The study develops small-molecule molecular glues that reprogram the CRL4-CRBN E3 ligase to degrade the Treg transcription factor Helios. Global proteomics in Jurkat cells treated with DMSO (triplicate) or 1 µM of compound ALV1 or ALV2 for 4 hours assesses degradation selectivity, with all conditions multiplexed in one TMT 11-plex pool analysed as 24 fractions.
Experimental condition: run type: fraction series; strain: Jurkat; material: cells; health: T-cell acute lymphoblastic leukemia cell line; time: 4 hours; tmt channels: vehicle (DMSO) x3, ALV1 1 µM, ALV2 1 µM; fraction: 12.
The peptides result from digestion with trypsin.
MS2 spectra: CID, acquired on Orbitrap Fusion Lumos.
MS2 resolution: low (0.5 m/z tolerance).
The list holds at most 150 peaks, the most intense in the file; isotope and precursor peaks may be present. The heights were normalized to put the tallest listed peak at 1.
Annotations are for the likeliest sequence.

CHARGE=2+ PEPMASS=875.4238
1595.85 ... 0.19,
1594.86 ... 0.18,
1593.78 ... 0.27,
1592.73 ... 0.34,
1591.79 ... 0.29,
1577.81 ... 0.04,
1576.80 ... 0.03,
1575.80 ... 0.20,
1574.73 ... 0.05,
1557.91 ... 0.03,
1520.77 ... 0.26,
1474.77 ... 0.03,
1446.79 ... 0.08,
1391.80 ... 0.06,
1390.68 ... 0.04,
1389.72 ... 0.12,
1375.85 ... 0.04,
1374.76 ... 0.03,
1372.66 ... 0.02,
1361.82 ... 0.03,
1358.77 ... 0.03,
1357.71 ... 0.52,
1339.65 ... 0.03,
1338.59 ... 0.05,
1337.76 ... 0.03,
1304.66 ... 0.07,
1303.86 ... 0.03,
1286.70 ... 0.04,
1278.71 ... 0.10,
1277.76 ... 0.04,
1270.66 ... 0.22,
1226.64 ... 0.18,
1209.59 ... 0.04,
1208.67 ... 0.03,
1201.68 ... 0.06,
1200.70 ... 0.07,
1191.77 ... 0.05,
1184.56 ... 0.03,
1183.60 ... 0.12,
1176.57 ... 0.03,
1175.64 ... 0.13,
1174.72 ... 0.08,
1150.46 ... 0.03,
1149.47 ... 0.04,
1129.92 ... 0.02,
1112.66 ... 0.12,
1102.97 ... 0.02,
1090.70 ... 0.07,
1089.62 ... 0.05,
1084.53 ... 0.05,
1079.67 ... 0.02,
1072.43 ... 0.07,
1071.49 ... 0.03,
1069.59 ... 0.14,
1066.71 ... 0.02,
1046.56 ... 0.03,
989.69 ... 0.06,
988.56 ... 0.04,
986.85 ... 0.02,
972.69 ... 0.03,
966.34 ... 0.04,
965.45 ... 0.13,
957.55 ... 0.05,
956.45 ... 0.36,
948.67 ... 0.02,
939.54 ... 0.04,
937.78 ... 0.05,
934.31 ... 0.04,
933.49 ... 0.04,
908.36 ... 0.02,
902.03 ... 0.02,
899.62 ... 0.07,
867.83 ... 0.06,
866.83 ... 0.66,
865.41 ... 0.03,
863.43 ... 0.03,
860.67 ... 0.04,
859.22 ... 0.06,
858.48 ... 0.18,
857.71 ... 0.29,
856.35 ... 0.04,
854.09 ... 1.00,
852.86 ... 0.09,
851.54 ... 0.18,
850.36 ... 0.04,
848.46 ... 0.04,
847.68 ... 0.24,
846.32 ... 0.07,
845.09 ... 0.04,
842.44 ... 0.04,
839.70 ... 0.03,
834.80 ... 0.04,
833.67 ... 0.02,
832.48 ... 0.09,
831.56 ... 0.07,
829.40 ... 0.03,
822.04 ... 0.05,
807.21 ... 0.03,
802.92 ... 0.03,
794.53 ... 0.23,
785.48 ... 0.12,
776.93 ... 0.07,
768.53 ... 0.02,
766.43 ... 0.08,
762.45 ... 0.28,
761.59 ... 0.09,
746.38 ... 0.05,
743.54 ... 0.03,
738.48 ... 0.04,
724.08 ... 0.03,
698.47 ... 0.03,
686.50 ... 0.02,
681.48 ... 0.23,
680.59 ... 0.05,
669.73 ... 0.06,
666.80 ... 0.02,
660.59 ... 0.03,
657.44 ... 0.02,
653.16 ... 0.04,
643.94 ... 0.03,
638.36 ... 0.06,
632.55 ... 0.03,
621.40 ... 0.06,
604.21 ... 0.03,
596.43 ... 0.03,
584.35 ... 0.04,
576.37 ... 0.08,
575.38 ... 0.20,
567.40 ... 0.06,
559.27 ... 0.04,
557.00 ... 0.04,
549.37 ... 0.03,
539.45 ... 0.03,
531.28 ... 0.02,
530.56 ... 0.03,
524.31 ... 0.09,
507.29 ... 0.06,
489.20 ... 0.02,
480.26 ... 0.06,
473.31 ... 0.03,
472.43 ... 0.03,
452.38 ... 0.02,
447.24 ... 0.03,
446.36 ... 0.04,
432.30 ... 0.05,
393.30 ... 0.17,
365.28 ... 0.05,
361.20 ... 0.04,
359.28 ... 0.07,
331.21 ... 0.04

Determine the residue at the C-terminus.
Arginine, symbol R.

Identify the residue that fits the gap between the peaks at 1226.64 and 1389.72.
The residue matching the gap of 163.08 is tyrosine (Y), residue mass 163.06.

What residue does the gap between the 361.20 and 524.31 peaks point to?
That is a gap of 163.11, so it matches tyrosine (Y) (residue mass 163.06).

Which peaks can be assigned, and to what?
parent-H2O²⁺ 866.83, y12 1357.71, y8 956.45, b4 681.48, b5 794.53, y11 1270.66, b12 1575.80, b9 1226.64, b6 851.54, b1 393.30, y9 1069.59, b7 965.45, b8 1112.66, b10 1389.72, y10 1183.60, y6 785.48, y4 524.31, a5 766.43, b11 1446.79, y4-NH3 507.29, b2 480.26, b3 567.40, y5 638.36, a1 365.28, y8 isotope 957.55, b7 isotope 966.34, y3 361.20, b10 isotope 1390.68, a3 539.45, b12 isotope 1576.80, b3-H2O 549.37, y12 isotope 1358.77, b9-H2O 1208.67, y10 isotope 1184.56, a2 452.38

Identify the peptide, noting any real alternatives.
[TMT6plex]-YSSNLGNFNYGER, near certain